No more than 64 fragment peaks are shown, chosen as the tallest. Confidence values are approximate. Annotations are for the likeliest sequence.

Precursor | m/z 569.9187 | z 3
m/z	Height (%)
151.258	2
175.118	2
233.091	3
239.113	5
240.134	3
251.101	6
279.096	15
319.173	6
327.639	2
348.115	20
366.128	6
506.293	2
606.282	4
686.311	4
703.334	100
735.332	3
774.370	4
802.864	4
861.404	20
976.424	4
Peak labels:
175.118: y1
703.334: b7
976.424: b10
686.311: b7-NH3
Matches: {"SSINSVDGESPNGSSDR": "toss-up"}
Observed mass: 1706.734 Da

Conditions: Species sampled: Homo sapiens. Experimental condition: strain: HCT116; material: cells; treatment: doxorubicin and biotin; dose: doxorubicin 1 µM; biotin 50 µM; time: 24 h; medium: McCoy's 5A with dialyzed FBS; extract: streptavidin enrichment of biotinylated proteins. enzyme=trypsin. Source instrument: Q Exactive. Charge deconvolution was applied to those fragments whose charge was readable.